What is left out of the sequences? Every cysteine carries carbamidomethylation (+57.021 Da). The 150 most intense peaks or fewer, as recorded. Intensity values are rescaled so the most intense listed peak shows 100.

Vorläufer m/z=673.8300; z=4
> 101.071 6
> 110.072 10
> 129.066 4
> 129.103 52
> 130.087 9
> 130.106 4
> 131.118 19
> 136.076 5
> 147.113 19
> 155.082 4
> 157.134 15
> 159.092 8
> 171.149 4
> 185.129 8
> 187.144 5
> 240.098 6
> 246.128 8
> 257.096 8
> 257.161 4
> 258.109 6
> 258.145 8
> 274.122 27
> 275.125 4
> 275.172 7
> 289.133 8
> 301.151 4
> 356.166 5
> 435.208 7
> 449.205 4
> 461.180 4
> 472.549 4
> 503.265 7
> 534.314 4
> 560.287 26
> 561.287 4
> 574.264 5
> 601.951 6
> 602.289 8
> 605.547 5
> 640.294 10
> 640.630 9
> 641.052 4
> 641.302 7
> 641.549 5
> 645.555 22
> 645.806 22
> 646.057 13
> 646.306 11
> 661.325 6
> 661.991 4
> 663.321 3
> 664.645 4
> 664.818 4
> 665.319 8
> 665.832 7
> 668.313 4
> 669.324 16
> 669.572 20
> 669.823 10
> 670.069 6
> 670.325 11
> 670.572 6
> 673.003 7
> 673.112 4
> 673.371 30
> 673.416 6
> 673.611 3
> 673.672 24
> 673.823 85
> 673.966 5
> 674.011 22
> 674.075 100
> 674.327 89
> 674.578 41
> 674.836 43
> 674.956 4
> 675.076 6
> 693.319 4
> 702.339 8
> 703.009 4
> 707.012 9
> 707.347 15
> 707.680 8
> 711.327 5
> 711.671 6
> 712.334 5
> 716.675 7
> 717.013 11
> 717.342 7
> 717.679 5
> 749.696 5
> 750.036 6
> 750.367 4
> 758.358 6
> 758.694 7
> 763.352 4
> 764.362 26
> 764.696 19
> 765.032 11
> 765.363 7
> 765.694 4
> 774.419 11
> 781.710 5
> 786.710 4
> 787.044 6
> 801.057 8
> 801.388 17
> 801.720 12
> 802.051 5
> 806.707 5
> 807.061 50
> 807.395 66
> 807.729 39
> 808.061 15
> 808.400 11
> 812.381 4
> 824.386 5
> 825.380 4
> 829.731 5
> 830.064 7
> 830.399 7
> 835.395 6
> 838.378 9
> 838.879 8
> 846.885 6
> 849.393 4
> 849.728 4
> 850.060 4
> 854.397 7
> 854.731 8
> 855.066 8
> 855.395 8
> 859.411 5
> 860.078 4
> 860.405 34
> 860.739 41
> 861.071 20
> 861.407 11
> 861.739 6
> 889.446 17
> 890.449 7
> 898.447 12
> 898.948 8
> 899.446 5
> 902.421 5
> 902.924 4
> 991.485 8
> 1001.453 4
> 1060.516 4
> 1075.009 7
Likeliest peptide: ICKGDHWTTRCPYKDTLGPMQK
Estimated probability: 0.90
Modified residues: only the fixed ones
Formula: C116H182N34O34S3
Monoisotopic mass: 2691.2720 Da
Mass error: +7.0 ppm
Matched intensity: 70%
Order not shown by the fragments: G4-D5, T8-C11, P12-Y13, T16-L17, P19-M20
Marked peaks: y1 at 147.113 | y2 at 275.172 | y4 at 503.265 | y5 at 560.287 | y7 at 774.419 | y8 at 889.446 | y15(2+) at 898.447 | y16(2+) at 991.485 | y16(3+) at 661.325 | y17(3+) at 707.012 | y19(3+) at 764.362 | y20(3+) at 807.061 | y20(4+) at 605.547 | y21(3+) at 860.405 | y21(4+) at 645.555 | b2 at 274.122 | b5 at 574.264 | b6 at 711.327 | b6(2+) at 356.166 | b7(2+) at 449.205 | b11(3+) at 472.549 | b13(2+) at 838.378 | b14(2+) at 902.421 | b14(3+) at 601.951 | b15(3+) at 640.294 | b17(3+) at 711.671 | b20(3+) at 806.707 | b21(3+) at 849.393 | y1-H2O at 129.103 | y1-NH3 at 130.087 | y2-H2O at 257.161 | y2-NH3 at 258.145 | b6-H2O at 693.319 | b16-H2O(2+) at 1001.453 | a2 at 246.128 | precursor-H2O(4+) at 669.324 | precursor-NH3(4+) at 669.572 | precursor(4+) at 673.823 | internal GP at 155.082 | internal CK at 289.133 | internal KGD at 301.151 | internal CKGD at 461.180 | Q immonium at 101.071 | H immonium at 110.072 | Y immonium at 136.076 | W immonium at 159.092 | y1-H2O+i at 130.106 | b2+i at 275.125 | y5+i at 561.287 | b14(3+)+i at 602.289 | b15(3+)+i at 640.630 | y21(4+)+i at 645.806 | y21(4+)+2i at 646.057 | y21(4+)+3i at 646.306 | precursor-NH3(4+)+i at 669.823 | precursor-NH3(4+)+2i at 670.069 | precursor-NH3(4+)+3i at 670.325 | precursor(4+)+i at 674.075 | precursor(4+)+2i at 674.327 | precursor(4+)+3i at 674.578 | y17(3+)+i at 707.347 | y17(3+)+2i at 707.680 | b6+i at 712.334 | y19(3+)+i at 764.696 | y19(3+)+2i at 765.032 | y19(3+)+3i at 765.363 | y20(3+)+i at 807.395 | y20(3+)+2i at 807.729 | y20(3+)+3i at 808.061 | b13(2+)+i at 838.879 | b21(3+)+i at 849.728 | b21(3+)+2i at 850.060 | y21(3+)+i at 860.739 | y21(3+)+2i at 861.071 | y21(3+)+3i at 861.407 | y8+i at 890.449 | y15(2+)+i at 898.948 | y15(2+)+2i at 899.446 | b14(2+)+i at 902.924

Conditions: The analysed material came from Homo sapiens. Sample details: strain: K562; material: cytoplasmic fraction; extract: total protein; method: nanoLC-MS/MS Q Exactive Plus, data-dependent; fraction: unfractionated. Proteolysis was carried out with trypsin. Fragmentation: HCD.